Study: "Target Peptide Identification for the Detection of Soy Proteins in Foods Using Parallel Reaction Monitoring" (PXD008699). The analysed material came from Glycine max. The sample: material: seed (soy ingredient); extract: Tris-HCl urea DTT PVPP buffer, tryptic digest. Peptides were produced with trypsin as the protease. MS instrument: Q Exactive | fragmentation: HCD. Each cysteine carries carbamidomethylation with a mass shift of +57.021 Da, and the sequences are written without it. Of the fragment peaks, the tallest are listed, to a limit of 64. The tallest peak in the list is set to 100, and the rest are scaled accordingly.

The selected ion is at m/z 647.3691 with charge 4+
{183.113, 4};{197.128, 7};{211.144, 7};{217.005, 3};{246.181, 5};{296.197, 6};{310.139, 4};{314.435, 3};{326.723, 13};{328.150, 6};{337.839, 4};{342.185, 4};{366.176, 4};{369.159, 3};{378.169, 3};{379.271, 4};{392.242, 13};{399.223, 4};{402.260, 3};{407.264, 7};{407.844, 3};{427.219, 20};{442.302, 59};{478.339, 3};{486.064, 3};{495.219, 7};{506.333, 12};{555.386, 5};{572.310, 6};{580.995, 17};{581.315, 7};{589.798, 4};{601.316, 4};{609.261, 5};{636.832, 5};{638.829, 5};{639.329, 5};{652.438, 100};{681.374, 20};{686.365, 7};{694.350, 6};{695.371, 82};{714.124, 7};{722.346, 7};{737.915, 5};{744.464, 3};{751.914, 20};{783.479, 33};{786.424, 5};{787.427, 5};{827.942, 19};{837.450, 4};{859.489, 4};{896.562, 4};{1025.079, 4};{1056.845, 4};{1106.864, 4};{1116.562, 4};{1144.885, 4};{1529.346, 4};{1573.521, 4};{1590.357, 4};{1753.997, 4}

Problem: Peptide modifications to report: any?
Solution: Negative.

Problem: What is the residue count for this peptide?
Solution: It contains 24 residues.

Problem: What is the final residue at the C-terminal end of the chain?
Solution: K = lysine.

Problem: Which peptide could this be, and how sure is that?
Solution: DLHEGGIKLPTEVISTIMPLPVVK
Match probability: 99%

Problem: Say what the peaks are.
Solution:
652.438,y6
695.371,b13^2+
442.302,y4
783.479,y7
751.914,b14^2+
427.219,int PTEV
392.242,y7^2+
326.723,y6^2+
506.333,int PLPVV
722.346,b7
211.144,int LP
197.128,int PV
686.365,b13-H2O^2+
407.264,int PLPV
581.315,b11^2+
495.219,b4
328.150,int PTE
694.350,a7
296.197,int PVV
572.310,b11-H2O^2+
555.386,y5
786.424,b15-H2O^2+
609.261,b6
246.181,y2
636.832,b12-H2O^2+
896.562,y8
366.176,b3
310.139,int PTE-H2O
342.185,int IMP

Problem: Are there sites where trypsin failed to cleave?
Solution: Cleavage did not occur after K8; the total is 1.

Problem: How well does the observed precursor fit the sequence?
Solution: Computed m/z 647.3698, giving -1.1 ppm error.

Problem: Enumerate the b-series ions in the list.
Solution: b3, b4, b6, b7, b11, b13 and b14.